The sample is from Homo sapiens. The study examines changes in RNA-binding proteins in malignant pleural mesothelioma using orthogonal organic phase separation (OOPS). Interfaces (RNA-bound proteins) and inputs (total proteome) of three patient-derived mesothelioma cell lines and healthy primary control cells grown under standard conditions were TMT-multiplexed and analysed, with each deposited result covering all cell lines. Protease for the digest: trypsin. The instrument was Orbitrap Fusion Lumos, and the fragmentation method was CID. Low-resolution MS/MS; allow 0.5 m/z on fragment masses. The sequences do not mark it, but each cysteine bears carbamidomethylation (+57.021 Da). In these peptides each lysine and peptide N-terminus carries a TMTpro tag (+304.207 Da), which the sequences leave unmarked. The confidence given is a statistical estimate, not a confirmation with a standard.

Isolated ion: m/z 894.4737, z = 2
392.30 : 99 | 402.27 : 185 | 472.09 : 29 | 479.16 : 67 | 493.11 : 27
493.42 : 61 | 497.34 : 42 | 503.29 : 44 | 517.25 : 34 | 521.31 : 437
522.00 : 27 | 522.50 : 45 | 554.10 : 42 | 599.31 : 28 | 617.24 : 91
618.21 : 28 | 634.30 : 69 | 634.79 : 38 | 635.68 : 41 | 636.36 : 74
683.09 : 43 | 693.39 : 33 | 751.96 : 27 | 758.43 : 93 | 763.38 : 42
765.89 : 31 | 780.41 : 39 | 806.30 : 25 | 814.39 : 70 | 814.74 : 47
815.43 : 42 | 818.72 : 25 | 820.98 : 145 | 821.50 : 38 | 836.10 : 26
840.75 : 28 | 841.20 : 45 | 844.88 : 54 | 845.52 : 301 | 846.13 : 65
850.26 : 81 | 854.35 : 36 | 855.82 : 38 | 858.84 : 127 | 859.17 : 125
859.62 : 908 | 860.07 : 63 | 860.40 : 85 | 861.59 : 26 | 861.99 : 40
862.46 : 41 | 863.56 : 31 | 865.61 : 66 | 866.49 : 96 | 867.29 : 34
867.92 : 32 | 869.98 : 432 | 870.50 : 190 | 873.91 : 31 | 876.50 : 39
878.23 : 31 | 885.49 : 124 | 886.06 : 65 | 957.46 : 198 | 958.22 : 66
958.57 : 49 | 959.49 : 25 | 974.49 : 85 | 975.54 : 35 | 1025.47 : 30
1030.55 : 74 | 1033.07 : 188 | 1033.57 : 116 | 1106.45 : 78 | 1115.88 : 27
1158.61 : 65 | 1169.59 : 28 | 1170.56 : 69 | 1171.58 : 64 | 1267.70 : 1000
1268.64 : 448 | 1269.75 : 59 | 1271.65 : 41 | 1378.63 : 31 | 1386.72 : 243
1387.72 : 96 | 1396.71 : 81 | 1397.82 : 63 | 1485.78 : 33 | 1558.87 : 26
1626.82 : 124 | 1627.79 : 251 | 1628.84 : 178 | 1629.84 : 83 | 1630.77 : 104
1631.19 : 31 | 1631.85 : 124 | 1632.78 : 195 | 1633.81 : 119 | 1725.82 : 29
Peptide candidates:
#1 SEPPVSEQLDVAGR (99%)
Molecular formula: C70[13C]7H127N19[15N]2O27; Theoretical neutral mass: 1786.9386 Da; Precursor error: -3.2 ppm; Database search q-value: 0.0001; Protein match: Phosphofurin acidic cluster sorting protein 1 (PACS1, Q6VY07); Protein positions: 696-709; Taxon: Homo sapiens; Stretches of unproven order: P4-V5, S6-E7, A12-R14
Peak identities: 402.27 = y4, 517.25 = y5, 758.43 = y7, 974.49 = y9, 1170.56 = y11, 1267.70 = y12, 1396.71 = y13, 392.30 = b1, 521.31 = b2, 814.39 = b5, 1030.55 = b7, 1158.61 = b8, 1271.65 = b9, 1386.72 = b10, 1485.78 = b11, 870.50 = y8-NH3, 957.46 = y9-NH3, 1378.63 = y13-H2O, 503.29 = b2-H2O, 493.42 = a2, 885.49 = parent-H2O++, 975.54 = y9 iso1, 1171.58 = y11 iso1, 1268.64 = y12 iso1, 1387.72 = b10 iso1, 1397.82 = y13 iso1